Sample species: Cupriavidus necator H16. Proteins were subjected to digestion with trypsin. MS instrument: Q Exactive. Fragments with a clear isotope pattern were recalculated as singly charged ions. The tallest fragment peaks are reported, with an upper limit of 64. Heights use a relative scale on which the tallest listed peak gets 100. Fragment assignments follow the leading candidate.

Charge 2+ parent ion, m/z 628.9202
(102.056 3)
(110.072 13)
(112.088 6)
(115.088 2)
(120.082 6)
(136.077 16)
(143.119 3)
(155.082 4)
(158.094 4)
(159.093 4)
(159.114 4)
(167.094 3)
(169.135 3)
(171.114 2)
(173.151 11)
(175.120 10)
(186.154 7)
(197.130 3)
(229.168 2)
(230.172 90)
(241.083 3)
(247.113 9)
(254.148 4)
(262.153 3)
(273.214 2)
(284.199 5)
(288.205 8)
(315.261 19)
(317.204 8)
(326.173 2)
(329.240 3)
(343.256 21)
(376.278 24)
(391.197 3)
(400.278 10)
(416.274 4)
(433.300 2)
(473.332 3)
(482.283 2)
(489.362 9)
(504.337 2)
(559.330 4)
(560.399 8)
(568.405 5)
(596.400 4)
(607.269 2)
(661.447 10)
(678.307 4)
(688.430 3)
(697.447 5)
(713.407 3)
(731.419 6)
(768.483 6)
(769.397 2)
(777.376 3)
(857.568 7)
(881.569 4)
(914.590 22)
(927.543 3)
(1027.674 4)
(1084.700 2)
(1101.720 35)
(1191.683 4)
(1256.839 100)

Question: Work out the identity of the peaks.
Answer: [(376.278, "y1 +K[TMT6plex]"), (489.362, "y2 +L"), (560.399, "y3 +A"), (661.447, "y4 +T"), (857.568, "y6 +PV"), (914.590, "y7 +G"), (343.256, "b1 +[TMT6plex]-I"), (400.278, "b2 +G"), (596.400, "b4 +PV"), (697.447, "b5 +T"), (768.483, "b6 +A"), (881.569, "b7 +L"), (315.261, "a1"), (568.405, "a4"), (1256.839, "p"), (230.172, "cleaved tag")]

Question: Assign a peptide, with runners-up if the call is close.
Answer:
#1 [TMT6plex]-IGPVTALK[TMT6plex] 0.99

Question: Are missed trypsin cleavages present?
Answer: The peptide contains none.

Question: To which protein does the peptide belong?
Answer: Glucokinase (glk, Q0JY28), residues 34 to 41.